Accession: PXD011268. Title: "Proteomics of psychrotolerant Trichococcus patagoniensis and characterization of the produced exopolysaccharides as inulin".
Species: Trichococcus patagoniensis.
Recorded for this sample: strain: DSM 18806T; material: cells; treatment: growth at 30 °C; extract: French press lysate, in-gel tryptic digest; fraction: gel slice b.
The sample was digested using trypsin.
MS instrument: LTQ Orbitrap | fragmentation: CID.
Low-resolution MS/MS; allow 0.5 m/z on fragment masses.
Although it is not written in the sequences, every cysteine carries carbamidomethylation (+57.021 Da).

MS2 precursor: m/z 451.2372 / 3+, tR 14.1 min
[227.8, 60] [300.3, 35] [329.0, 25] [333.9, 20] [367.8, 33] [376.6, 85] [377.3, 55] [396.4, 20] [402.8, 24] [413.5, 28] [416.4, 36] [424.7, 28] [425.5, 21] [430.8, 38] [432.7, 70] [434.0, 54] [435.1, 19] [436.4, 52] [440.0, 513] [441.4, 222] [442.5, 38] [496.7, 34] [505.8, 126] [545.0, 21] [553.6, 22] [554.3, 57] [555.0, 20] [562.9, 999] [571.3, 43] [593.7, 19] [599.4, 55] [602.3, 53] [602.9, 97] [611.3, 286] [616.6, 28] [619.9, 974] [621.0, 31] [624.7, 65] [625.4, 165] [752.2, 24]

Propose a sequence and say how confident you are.
INNEQSSYLKR
Reliability: almost certain, 99%

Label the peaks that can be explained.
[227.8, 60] [?] [300.3, 35] [b5 2+] [329.0, 25] [?] [333.9, 20] [?] [367.8, 33] [?] [376.6, 85] [?] [377.3, 55] [y6 2+] [396.4, 20] [?] [402.8, 24] [?] [413.5, 28] [?] [416.4, 36] [y3] [424.7, 28] [?] [425.5, 21] [?] [430.8, 38] [?] [432.7, 70] [?] [434.0, 54] [?] [435.1, 19] [?] [436.4, 52] [?] [440.0, 513] [?] [441.4, 222] [y7 2+] [442.5, 38] [?] [496.7, 34] [?] [505.8, 126] [y8 2+] [545.0, 21] [?] [553.6, 22] [?] [554.3, 57] [?] [555.0, 20] [?] [562.9, 999] [y9 2+] [571.3, 43] [?] [593.7, 19] [?] [599.4, 55] [b5] [602.3, 53] [?] [602.9, 97] [?] [611.3, 286] [?] [616.6, 28] [?] [619.9, 974] [y10 2+] [621.0, 31] [?] [624.7, 65] [?] [625.4, 165] [?] [752.2, 24] [?]

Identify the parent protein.
FRG domain-containing protein (C8U37_10263, A0A2T5IQ93), residues 339 to 349.

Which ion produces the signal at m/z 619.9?
The signal at m/z 619.9 is annotated y10 2+: the last 10 residues (NNEQSSYLKR), charge 2+.

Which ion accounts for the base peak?
Ion y9 2+ is the peak at m/z 562.9: the last 9 residues (NEQSSYLKR), charge 2+.

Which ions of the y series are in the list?
y3, y6, y7, y8, y9 and y10.